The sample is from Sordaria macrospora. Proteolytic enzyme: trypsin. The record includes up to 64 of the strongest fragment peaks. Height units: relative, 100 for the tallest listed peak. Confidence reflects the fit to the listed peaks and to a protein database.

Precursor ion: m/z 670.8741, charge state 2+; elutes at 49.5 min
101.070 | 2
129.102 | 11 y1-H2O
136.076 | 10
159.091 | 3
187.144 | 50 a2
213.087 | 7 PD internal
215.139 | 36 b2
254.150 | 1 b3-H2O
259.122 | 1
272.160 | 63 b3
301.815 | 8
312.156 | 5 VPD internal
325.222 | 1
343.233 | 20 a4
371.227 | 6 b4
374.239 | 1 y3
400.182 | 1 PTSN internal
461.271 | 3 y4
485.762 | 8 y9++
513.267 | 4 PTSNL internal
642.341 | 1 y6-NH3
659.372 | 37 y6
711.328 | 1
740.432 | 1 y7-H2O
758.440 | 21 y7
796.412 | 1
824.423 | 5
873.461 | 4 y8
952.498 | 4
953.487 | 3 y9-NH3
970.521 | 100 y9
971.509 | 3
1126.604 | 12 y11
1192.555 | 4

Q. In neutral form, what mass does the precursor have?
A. With 1.00728 as the proton mass, (m/z − 1.00728) × 2 = 1339.734 Da.

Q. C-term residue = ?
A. K = lysine.

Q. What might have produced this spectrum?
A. TIGVPDVPTSNLK (secure, 99%)

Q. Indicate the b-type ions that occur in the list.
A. b2, b3 and b4.

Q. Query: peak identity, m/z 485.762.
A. At m/z 485.762: y9++, corresponding to the last 9 residues (PDVPTSNLK), charge 2+.

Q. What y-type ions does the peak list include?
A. y3, y4, y6, y7, y8, y9 and y11.